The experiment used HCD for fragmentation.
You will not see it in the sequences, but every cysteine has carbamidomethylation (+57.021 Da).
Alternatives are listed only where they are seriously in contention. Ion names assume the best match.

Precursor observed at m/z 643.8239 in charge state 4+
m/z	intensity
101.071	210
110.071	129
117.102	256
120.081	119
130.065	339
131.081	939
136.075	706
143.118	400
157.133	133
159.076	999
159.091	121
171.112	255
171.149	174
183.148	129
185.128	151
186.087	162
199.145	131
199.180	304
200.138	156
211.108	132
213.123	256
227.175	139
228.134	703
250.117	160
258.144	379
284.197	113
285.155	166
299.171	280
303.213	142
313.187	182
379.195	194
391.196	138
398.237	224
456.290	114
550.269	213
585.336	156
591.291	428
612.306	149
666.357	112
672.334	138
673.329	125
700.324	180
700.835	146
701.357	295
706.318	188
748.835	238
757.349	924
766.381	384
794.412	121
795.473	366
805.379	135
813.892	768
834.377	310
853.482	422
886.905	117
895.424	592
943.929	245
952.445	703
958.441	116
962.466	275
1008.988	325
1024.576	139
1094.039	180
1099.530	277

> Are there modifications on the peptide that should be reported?
No reportable modification.

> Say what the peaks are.
591.291 y5, 706.318 y6, 834.377 y7, 962.466 y8, 1099.530 y9, 550.269 y9²⁺, 700.324 y11²⁺, 757.349 y12²⁺, 813.892 y13²⁺, 895.424 y14²⁺, 952.445 y15²⁺, 1008.988 y16²⁺, 1094.039 y18²⁺, 159.076 b2, 258.144 b3, 748.835 y12-NH3²⁺, 805.379 y13-NH3²⁺, 886.905 y14-NH3²⁺, 943.929 y15-NH3²⁺, 131.081 a2, 143.118 internal AV-CO, 171.112 internal AV, 186.087 internal QG, 199.180 internal LL-CO, 200.138 internal VQ-CO, 227.175 internal LL, 228.134 internal VQ, 284.197 internal GLL, 285.155 internal VQG, 299.171 internal AVQ, 391.196 internal LNY, 398.237 internal VQGL, 101.071 imm. Q, 110.071 imm. H, 136.075 imm. Y, 159.091 imm. W

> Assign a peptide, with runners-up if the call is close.
1. SAVQGLLNYINNWHKQDTSMRP (99%)